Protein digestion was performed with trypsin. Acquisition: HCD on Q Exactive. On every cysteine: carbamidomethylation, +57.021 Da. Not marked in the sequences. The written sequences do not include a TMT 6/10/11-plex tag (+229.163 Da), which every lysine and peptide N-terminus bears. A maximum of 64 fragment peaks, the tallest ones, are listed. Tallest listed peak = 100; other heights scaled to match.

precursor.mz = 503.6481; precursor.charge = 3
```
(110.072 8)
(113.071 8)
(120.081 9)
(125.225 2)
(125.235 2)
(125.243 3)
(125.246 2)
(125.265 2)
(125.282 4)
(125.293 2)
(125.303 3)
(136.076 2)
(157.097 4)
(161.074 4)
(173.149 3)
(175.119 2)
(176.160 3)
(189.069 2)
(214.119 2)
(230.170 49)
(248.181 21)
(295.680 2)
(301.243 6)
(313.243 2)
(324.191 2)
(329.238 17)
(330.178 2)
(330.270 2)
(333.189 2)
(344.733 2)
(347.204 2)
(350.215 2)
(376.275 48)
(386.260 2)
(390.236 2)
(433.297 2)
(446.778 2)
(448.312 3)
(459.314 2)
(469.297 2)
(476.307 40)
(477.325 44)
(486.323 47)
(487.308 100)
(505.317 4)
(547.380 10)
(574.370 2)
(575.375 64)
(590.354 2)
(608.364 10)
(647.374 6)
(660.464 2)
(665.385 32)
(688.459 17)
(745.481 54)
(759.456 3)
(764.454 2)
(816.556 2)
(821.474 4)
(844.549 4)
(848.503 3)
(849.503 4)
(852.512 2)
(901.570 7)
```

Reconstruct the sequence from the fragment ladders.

The precursor, m/z 503.6481 with charge state 3+, has neutral mass 1507.922 Da.

y-ion series, C-terminus onward, starting at 19.018 (water plus a proton):
y1 376.275: +357.257 = K(+229.16)
y2 477.325: +101.050 = T
y3 608.364: +131.039 = M
y4 665.385: +57.021 = G
y5 764.454: +99.069 = V
y6 821.474: +57.020 = G
Step from the last y ion to MH+: 687.46 = perhaps K(+229.16) + T, after taking off the terminal +229.16 (order unknown)

b series from the N-terminal end, starting value H+ (1.007):
b1 329.238: +328.231 = V with the terminal +229.16
b2 476.307: +147.069 = F
b3 575.375: +99.068 = V
b4 688.459: +113.084 = L/I
b5 745.481: +57.022 = G
b6 844.549: +99.068 = V
b7 901.570: +57.021 = G
Subtracting water and the last b ion from MH+: 589.35 = a stretch that the mass alone does not identify

The matched peptide reads VFVIGVGMTK and has a calculated mass of 1507.920 Da. The steps do not tell L from I, so the letters chosen there are not shown by the ladders.

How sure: 0.99
Peaks accounted for: 376.275: y1, 477.325: y2, 608.364: y3, 665.385: y4, 764.454: y5, 821.474: y6, 329.238: b1, 476.307: b2, 575.375: b3, 688.459: b4, 745.481: b5, 844.549: b6, 901.570: b7, 459.314: y2-18, 590.354: y3-18, 295.680: y3-18^2, 647.374: y4-18, 324.191: y4-18^2, 301.243: a1, 448.312: a2, 547.380: a3, 660.464: a4, 816.556: a6, 157.097: internal GV, 161.074: internal GM-28, 189.069: internal GM, 214.119: internal GVG, 120.081: imm(F), 230.170: tag ion